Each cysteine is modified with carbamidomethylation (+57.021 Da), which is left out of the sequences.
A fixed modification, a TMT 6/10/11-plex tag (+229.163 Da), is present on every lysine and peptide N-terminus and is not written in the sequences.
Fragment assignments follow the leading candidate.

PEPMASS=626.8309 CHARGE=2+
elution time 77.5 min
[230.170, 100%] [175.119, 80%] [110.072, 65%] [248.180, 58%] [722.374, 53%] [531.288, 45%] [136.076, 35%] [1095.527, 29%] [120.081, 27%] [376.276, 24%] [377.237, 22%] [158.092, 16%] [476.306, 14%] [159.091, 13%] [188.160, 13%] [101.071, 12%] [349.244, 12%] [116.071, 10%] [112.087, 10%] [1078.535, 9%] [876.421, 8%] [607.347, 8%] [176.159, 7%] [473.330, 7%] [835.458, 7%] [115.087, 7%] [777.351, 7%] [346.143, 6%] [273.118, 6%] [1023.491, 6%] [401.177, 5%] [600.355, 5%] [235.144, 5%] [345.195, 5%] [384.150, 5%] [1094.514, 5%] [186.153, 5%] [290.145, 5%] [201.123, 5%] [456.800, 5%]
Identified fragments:
y1	175.119
y2	290.145
y4	531.288
y6	777.351
y7	876.421
b1	377.237
b2	476.306
b3	607.347
b4	722.374
b5	835.458
b7	1078.535
y1-NH3	158.092
y2-NH3	273.118
y3-NH3	401.177
a1	349.244
int VMD	346.143
Q immonium	101.071
R-NH3 immonium	112.087
F immonium	120.081
intact tag	230.170
Best hit: FVMDIQDR (99%)
Elemental formula: C52[13C]4H90N13[15N]O16S
Calculated monoisotopic mass: 1251.6484 Da
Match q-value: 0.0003
From protein: Inter-alpha-trypsin inhibitor heavy chain H3 (ITIH3, P56652)

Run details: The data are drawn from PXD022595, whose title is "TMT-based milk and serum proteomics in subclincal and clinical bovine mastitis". The origin of the sample is Bos taurus. The sample: material: serum. Proteins were subjected to digestion with trypsin. Spectra from Q Exactive.